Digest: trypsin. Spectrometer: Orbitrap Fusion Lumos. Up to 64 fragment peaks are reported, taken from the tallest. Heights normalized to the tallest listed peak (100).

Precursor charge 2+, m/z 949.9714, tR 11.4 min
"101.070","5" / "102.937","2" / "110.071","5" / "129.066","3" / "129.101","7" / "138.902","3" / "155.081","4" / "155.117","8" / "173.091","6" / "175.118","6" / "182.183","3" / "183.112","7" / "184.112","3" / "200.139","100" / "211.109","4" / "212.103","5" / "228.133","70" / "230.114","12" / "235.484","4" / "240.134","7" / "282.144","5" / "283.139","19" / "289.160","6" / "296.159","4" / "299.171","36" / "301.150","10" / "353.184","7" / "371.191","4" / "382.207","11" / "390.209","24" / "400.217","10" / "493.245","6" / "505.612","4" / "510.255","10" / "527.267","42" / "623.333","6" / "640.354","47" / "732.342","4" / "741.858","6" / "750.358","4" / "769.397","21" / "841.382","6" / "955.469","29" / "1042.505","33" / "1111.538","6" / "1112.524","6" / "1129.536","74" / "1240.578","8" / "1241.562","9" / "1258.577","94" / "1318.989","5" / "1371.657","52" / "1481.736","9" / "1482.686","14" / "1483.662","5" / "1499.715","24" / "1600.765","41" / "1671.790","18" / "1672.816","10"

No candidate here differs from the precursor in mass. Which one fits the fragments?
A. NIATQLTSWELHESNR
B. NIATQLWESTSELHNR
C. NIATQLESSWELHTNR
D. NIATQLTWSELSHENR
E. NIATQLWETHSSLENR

C (NIATQLESSWELHTNR). Matched b and y ions stand at 11 for A, 11 for B, 18 for C, 12 for D and 12 for E.

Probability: 99%
Peak labels: 175.12: y1 +R; 289.16: y2 +N; 390.21: y3 +T; 527.27: y4 +H; 640.35: y5 +L; 769.40: y6 +E; 955.47: y7 +W; 1042.51: y8 +S; 1129.54: y9 +S; 1258.58: y10 +E; 1371.66: y11 +L; 1499.72: y12 +Q; 750.36: y12^2; 1600.77: y13 +T; 1671.79: y14 +A; 228.13: b2 +NI; 299.17: b3 +A; 400.22: b4 +T; 1111.54: y9-H2O; 1240.58: y10-H2O; 1482.69: y12-NH3; 741.86: y12-NH3^2; 211.11: b2-NH3; 282.14: b3-NH3; 382.21: b4-H2O; 1112.52: b10-H2O; 1241.56: b11-H2O; 200.14: a2; 155.08: internal AT-H2O; 173.09: internal AT; 212.10: internal TQ-H2O; 230.11: internal TQ; 283.14: internal ATQ-H2O; 301.15: internal ATQ; 353.18: internal QLE-H2O; 371.19: internal QLE; 101.07: Q immonium; 110.07: H immonium